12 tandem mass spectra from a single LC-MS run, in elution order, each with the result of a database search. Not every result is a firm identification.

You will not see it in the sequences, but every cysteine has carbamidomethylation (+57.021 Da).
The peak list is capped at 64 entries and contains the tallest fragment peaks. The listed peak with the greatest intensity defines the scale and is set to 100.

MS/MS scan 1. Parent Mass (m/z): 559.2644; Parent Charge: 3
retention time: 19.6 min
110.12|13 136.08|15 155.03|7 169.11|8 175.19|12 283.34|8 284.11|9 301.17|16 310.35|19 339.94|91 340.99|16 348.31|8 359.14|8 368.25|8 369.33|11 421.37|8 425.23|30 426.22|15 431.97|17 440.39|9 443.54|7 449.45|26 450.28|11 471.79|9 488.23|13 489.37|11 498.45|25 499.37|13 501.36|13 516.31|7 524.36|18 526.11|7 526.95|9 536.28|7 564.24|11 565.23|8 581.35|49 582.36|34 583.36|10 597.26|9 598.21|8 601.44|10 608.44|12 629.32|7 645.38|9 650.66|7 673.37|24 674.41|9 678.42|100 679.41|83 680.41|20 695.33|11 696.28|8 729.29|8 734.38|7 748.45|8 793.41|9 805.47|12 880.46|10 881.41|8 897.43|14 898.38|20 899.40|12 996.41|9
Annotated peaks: none made
Peptide: unidentified

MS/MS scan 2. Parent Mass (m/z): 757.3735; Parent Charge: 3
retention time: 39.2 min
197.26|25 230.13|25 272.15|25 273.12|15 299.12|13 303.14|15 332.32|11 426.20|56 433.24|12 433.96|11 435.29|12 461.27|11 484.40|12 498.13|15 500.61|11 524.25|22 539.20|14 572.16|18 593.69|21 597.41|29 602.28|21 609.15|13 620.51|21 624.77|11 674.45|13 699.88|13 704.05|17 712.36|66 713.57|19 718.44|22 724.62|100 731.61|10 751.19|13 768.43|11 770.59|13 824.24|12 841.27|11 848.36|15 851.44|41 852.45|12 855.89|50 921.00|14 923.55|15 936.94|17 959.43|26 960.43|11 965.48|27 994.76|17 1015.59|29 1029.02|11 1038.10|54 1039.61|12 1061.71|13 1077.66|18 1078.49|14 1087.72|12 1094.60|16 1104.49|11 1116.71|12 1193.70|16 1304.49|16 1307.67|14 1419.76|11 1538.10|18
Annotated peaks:
272.15 y2 +PR
498.13 y4 +PE
851.44 y7 +PQK
426.20 y7^2
1094.60 y9 +QD
1193.70 y10 +V
597.41 y10^2
1307.67 y11 +N
768.43 y13^2 +IN(deam)
855.89 y15^2 +SS
936.94 y16^2 +Y
965.48 y17^2 +G
724.62 y20^3 +PSG
197.26 b2 +VP
848.36 b9
539.20 b11^2 +N(deam)N
1304.49 b13 +VQ
1419.76 b14 +D
1039.61 b20-H2O^2
852.45 y7 M+1
Peptide: VPSGGYSSIN(deam)NVQDPQKPEPR (about even); or VPSGGYSSINN(deam)VQDPQKPEPR (about even)
Species: Homo sapiens

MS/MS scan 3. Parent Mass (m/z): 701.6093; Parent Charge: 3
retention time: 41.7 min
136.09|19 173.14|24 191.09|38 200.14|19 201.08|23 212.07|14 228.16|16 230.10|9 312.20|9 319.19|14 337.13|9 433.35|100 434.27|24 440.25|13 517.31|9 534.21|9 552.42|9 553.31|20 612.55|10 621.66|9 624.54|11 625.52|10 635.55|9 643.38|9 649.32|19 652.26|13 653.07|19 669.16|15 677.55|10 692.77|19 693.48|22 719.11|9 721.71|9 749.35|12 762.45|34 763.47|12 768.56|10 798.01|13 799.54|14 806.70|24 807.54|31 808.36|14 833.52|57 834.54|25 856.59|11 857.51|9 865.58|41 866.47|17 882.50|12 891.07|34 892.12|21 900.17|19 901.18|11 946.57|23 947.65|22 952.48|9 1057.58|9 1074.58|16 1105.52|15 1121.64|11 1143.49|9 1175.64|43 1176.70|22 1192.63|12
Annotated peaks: none made
Peptide: not identified

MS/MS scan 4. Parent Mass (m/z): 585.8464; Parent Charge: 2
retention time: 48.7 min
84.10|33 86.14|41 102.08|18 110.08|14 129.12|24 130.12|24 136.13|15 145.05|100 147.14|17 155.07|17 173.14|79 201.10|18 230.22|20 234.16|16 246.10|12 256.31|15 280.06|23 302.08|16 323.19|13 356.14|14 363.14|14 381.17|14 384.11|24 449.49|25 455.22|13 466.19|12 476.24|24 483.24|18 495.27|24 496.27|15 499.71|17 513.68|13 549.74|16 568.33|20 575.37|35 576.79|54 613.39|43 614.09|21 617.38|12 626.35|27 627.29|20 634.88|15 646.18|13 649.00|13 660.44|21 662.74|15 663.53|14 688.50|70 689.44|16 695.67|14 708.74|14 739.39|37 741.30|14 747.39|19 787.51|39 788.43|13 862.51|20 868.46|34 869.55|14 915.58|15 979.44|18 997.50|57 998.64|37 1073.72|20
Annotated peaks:
363.14 y3 +STR
476.24 y4 +L
575.37 y5 +V
688.50 y6 +I
787.51 y7 +V
915.58 y8 +Q
1073.72 y10 +GT
155.07 b2 +PG
256.31 b3 +T
384.11 b4 +Q
483.24 b5 +V
466.19 b5-NH3
356.14 a4
576.79 precursor-H2O^2
86.14 imm(L/I)
689.44 y6 M+1
788.43 y7 M+1
Peptide: PGTQVIVLSTR (almost certain)
Modifications: none
Calculated monoisotopic mass: 1169.6768 Da
Bonds covered: 8 of 10
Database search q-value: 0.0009
Species: Homo sapiens

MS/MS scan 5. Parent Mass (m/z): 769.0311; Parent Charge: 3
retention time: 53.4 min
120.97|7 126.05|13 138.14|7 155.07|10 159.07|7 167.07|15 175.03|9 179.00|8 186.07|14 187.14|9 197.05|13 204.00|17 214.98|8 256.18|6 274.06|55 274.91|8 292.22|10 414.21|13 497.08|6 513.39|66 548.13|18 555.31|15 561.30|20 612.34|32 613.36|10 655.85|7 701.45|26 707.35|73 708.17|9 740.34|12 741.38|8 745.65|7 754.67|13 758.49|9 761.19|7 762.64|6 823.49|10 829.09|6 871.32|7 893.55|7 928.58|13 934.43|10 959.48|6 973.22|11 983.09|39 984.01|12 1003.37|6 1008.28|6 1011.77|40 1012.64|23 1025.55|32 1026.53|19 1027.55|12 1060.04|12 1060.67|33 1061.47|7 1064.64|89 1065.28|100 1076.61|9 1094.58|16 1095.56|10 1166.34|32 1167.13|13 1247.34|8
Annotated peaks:
175.03 y1 +R
555.31 y5
612.34 y6 +G
740.34 y7 +Q
871.32 y8 +M
928.58 y9 +G
934.43 y19^2
983.09 y20^2 +P
655.85 y20^3
1011.77 y21^2 +G
1060.04 y22^2 +P
707.35 y22^3
973.22 b21^2
159.07 a2
256.18 a3
513.39 b11^2 or y10^2
1025.55 y10 or b11
613.36 y6 M+1
Peptide: GEPGPGGRP(ox)GFPGTPGMQGPPGER (less likely); or GEPGPGGRPGFP(ox)GTPGMQGPPGER (less likely)

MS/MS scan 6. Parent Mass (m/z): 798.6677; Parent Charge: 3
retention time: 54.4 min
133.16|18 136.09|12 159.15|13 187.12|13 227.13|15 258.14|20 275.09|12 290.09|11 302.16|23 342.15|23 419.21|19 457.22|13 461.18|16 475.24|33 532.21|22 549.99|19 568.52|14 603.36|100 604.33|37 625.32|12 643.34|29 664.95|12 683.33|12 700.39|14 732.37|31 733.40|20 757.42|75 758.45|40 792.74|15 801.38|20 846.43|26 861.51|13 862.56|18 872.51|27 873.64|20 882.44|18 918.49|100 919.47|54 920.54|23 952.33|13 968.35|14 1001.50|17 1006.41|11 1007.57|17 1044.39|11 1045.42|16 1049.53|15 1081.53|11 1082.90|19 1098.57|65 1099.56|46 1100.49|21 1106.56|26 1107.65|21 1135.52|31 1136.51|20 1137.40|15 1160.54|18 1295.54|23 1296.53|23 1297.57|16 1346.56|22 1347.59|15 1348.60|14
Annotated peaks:
275.09 y2 +QK
461.18 y3 +W
532.21 y4 +A
757.42 y6 +PQ
872.51 y7 +D
1001.50 y8 +E
1098.57 y9 +P
549.99 y9^2
683.33 b6
342.15 b6^2
846.43 b7 +Y
1006.41 b8 +C
1135.52 b9 +E
568.52 b9^2
1295.54 b10 +C
643.34 y5-NH3
1081.53 y9-NH3
136.09 imm(Y)
159.15 imm(W)
758.45 y6 M+1
1099.56 y9 M+1
1136.51 b9 M+1
Peptide: GPVYHEYCECPEDPQAWQK isolated at M+1 (more likely than not); or GPVYHEYCECPEDPQ(deam)AWQK (less likely)
Species: Homo sapiens

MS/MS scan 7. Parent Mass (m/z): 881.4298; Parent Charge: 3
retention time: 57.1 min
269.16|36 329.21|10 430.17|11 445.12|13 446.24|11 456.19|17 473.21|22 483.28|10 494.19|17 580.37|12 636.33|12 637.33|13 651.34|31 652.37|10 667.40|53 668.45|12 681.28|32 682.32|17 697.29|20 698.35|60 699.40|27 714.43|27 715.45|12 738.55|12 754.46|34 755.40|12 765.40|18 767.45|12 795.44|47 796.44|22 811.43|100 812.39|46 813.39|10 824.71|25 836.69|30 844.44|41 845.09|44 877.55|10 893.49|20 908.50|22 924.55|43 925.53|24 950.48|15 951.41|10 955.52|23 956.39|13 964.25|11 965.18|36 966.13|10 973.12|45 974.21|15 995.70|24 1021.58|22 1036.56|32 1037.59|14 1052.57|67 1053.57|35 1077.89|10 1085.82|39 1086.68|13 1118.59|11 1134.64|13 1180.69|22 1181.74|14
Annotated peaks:
329.21 y3 +GPR
667.40 y7
754.46 y8 +S
924.55 y10 +IG
995.70 y11 +A
1180.69 y13 +QG
767.45 y17^2
844.44 y19^2 +PG
973.12 y22^2 +P(ox)GS
1085.82 y25^2 +PGA
473.21 b5
698.35 b8 +PGA
955.52 b11 +P(ox)GS
824.71 b19^2
811.43 y9 or b9
1052.57 y12 or b12
668.45 y7 M+1
699.40 b8 M+1
755.40 y8 M+1
925.53 y10 M+1
956.39 b11 M+1
1181.74 y13 M+1
Peptide: GFPGNPGAP(ox)GSPGPAGQQGAIGSP(ox)GPAGPR (less likely); or GFPGNP(ox)GAPGSPGPAGQQGAIGSP(ox)GPAGPR (less likely)

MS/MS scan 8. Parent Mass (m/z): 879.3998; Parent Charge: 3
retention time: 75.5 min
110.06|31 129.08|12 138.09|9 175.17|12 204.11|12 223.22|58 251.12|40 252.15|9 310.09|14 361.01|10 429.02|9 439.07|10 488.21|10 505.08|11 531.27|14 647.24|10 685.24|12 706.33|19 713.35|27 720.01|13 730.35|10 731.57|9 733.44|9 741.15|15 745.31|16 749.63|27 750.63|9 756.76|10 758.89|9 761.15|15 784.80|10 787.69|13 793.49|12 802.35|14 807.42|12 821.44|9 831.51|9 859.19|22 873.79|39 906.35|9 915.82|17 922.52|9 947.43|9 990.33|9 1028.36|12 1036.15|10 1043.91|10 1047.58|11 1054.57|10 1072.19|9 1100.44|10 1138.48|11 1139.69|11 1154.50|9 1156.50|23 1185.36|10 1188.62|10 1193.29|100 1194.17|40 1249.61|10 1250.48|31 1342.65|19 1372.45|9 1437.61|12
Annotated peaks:
175.17 y1 +R
531.27 y4 +EVQ
807.42 y6 +FE
922.52 y7 +D
1138.48 y9 +SE
1342.65 y11 +GF
1100.44 y18^2
1193.29 y20^2 +GE
1249.61 y21^2 +I
251.12 b2 +HI
713.35 b6
1028.36 b9 +SNN
1156.50 b10 +Q
647.24 b11^2 +H
749.63 b13^2 +GF
223.22 a2
1043.91 y17^2 or b18-H2O^2
110.06 imm(H)
Peptide: HIGELYSNNQHGFSEDFEEVQR isolated at M+1 (almost certain)
Modifications: none
Calculated monoisotopic mass: 2634.1735 Da
Bonds covered: 12 of 21
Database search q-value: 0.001
Species: Homo sapiens

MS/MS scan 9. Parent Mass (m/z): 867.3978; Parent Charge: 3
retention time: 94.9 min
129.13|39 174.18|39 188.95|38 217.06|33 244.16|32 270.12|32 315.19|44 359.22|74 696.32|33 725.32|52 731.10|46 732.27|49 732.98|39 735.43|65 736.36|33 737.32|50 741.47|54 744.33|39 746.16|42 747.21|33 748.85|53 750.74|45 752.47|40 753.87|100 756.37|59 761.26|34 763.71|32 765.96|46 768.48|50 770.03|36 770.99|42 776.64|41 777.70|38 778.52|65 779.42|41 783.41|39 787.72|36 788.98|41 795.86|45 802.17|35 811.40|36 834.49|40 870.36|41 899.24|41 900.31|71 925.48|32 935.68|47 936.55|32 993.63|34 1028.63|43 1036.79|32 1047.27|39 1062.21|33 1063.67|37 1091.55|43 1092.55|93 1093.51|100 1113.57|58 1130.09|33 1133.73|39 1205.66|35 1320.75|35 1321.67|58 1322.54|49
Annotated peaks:
900.31 y8
1205.66 b12
737.32 b15^2 +NGP
Peptide: KENSSSSSTPLSNGPLNGDVDYFGQ (about even)

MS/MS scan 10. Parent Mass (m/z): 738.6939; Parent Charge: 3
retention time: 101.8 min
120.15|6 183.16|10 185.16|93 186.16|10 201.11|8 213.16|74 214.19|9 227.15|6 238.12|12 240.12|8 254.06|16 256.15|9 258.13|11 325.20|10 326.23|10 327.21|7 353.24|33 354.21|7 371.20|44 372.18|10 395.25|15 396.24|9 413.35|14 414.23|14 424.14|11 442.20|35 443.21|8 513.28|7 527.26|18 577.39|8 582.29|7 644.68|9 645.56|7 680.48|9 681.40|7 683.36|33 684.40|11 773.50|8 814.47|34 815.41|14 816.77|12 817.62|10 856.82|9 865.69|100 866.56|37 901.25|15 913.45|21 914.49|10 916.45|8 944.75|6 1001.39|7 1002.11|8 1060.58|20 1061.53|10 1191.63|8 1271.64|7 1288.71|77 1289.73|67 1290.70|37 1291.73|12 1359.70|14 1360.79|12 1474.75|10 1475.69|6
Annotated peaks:
865.69 y16^2
901.25 y17^2 +A
944.75 y18^2 +S
256.15 b3 +SAP
1359.70 b14
680.48 b14^2
773.50 b16^2 +VS
238.12 b3-H2O
816.77 y15^2 or b17^2
120.15 imm(F)
1360.79 b14 M+1
Peptide: SAPASAPQNVFSTTVSSGYNTK (about even)

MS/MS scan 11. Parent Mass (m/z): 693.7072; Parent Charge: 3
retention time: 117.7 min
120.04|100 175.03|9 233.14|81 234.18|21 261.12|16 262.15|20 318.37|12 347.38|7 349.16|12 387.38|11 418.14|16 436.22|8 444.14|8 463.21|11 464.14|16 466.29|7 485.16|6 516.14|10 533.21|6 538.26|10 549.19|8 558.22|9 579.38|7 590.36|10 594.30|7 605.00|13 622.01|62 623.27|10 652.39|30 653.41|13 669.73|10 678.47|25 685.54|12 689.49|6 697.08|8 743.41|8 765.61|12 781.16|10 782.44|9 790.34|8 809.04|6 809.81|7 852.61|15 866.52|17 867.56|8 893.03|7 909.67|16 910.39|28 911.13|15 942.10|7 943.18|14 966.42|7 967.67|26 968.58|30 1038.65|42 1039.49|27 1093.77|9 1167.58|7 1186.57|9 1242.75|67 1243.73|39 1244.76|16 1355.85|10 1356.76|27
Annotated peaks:
175.03 y1 +R
387.38 y3 +IV
652.39 y5 +HQ
765.61 y6 +I
866.52 y7 +T
967.67 y8 +T
1038.65 y9 +A
1242.75 y11 +GF
622.01 y11^2
1355.85 y12 +I
678.47 y12^2
809.04 y15^2 +GGF
852.61 y16^2 +S
910.39 y17^2 +N(deam)
966.42 y18^2 +L
261.12 b2 +FL
463.21 b4 +N(deam)S
233.14 a2
120.04 imm(F)
653.41 y5 M+1
867.56 y7 M+1
1039.49 y9 M+1
1243.73 y11 M+1
Peptide: FLN(deam)SGGFIGFATTIHQIVR (more likely than not); or FLNSGGFIGFATTIHQ(deam)IVR (less likely)
Species: Homo sapiens

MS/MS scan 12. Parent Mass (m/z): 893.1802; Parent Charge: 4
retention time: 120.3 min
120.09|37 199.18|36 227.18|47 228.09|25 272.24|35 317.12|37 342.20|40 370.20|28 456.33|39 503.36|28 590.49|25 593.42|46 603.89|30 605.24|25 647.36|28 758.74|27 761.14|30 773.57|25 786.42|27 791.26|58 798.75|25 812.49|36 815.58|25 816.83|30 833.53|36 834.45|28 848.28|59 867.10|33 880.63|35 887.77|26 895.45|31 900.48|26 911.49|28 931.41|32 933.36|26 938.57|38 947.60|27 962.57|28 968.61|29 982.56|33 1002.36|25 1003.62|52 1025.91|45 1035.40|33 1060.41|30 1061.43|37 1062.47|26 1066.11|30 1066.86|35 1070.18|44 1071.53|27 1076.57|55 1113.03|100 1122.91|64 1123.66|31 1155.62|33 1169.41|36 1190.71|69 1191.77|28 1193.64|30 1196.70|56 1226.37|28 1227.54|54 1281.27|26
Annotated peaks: none made
Peptide: no reliable match

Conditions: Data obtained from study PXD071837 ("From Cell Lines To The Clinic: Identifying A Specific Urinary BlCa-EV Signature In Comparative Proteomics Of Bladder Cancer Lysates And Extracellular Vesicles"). The analysed material came from Homo sapiens. Proteins were digested with trypsin. Instrument = Orbitrap Eclipse; fragmentation = HCD. Expect fragment mass errors of up to 0.5 m/z.